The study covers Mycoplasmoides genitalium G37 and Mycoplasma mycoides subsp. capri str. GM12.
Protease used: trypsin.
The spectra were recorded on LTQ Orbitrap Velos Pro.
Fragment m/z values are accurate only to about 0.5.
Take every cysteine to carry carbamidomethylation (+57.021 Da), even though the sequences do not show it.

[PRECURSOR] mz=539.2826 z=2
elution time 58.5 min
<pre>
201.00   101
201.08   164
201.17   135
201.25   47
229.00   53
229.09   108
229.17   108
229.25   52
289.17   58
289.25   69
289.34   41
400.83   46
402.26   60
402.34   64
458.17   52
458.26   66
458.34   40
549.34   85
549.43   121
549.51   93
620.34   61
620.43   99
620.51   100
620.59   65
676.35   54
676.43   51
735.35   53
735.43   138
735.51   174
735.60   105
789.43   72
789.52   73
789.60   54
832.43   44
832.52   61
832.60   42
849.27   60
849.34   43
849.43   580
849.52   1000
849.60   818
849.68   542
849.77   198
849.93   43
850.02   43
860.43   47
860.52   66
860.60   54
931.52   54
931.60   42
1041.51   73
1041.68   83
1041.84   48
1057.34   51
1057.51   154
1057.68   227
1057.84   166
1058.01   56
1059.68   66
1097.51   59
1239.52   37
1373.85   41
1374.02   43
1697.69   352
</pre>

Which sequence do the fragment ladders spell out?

The precursor at m/z 539.2826 with charge 2+ has a neutral mass of 1076.551 Da.

We read the y series from the C-terminus, starting from water plus a proton (19.018):
y(n) 289.25: +270.23 = a gap, perhaps N + R
y(n) 402.34: +113.09 = L/I
y(n) 549.43: +147.09 = F
y(n) 620.51: +71.08 = A
y(n) 735.51: +115.00 = D
y(n) 849.52: +114.01 = N
Beyond the last y ion, up to the whole peptide (MH+): 228.04 = a gap, perhaps D + L/I, or E + V, or M + P, or N + N

The b ladder begins at 1.007 (a proton) and is read from the N-terminus:
b2 229.09: +228.08 = a gap, perhaps D + L/I, or E + V, or M + P, or N + N
b4 458.26: +229.17 = a gap, perhaps D + N, or K/Q + T
b6 676.35: +218.09 = a gap, perhaps A + F, or A + M(+15.99), or M + S
b7 789.52: +113.17 = L/I
b8 860.52: +71.00 = A
b9 931.52: +71.00 = A
The last b ion falls 128.03 short of MH+ minus water, which corresponds to K/Q

These singly charged ions give only part of the sequence: <228.08>NDAFLAA(K/Q). L = Leu or Ile.

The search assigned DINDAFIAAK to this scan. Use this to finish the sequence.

DI weighs 228.111, for the gap of 228.08.
The whole peptide comes to 1076.550 Da, against 1076.551 measured.

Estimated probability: 99%
Peak identities: 849.52 is y(8) | 735.51 is y(7) | 549.43 is y(5) | 229.09 is b(2) | 201.00 is a(2) or y(2)-NH3 | 620.51 is y(6) | 789.52 is b(7) | 289.25 is y(3) | 458.26 is b(4) | 860.52 is b(8) | 402.34 is y(4) | 931.52 is b(9) | 676.35 is b(6)